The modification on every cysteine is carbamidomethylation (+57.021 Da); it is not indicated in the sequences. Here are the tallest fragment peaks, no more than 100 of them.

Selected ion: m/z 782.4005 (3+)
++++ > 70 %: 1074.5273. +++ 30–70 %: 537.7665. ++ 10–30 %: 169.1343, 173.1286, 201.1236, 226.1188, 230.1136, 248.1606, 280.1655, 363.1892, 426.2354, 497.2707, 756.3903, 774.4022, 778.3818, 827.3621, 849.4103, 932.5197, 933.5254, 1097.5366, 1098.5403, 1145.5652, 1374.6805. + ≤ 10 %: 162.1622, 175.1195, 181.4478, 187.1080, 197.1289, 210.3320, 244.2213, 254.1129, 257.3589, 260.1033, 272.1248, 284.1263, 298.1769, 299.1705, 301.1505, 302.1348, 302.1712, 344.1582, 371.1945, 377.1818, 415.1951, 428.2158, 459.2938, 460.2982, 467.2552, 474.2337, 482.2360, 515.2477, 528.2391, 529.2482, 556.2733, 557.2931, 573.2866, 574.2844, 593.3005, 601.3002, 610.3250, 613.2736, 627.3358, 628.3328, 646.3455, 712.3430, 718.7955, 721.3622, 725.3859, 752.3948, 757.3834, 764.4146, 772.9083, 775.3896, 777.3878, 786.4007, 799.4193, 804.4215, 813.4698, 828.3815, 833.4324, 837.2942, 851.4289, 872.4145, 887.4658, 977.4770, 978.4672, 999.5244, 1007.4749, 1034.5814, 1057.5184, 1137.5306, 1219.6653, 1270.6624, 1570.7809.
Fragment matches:
169.1343 → internal PV-CO
173.1286 → a2
197.1289 → internal PV
201.1236 → b2
226.1188 → internal QP
230.1136 → internal TQ
248.1606 → y2
280.1655 → internal PVT-H2O
298.1769 → internal PVT
301.1505 → internal TQA
302.1712 → b3
363.1892 → y3
371.1945 → b4-H2O
426.2354 → internal SIQP
428.2158 → b5-H2O
482.2360 → internal PQAGQ
497.2707 → internal PVTQA
515.2477 → b6-H2O
529.2482 → y10-NH3^2+
537.7665 → y10^2+
573.2866 → y11^2+
593.3005 → y5
613.2736 → internal PQAGQM
628.3328 → b7-H2O
646.3455 → b7
721.3622 → y6
756.3903 → b8-H2O
757.3834 → b8-NH3
774.4022 → b8
777.3878 → y15-NH3^2+
778.3818 → y7
849.4103 → y8
977.4770 → y9
1057.5184 → y10-NH3
1074.5273 → y10
1145.5652 → y11
1270.6624 → b13
1374.6805 → y13
1570.7809 → y15
Putative peptide: TVTSGSIQPVTQAPQAGQMVDTK as its M+1 isotope
Assignment confidence: probable, 90%
Chemical formula: C98H166N28O36S
Matched intensity: 66%
Protein match: Rab11 family-interacting protein 5 (RAB11FIP5, Q9BXF6)
Residues: 561-583
Species: Homo sapiens
Measured neutral mass: 2344.180 Da (M+1 peak)
Residues the ladder does not order: T1-V2, S4-I7, P9-V10, T11-Q12, M19-V20, T22-K23

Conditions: Sample species: Homo sapiens. Sample conditions: strain: U2OS; treatment: untreated; time: 0 h; extract: His10-SUMO-2 conjugate purification (denaturing). Proteins were cut into peptides with trypsin. Spectra were acquired by HCD fragmentation.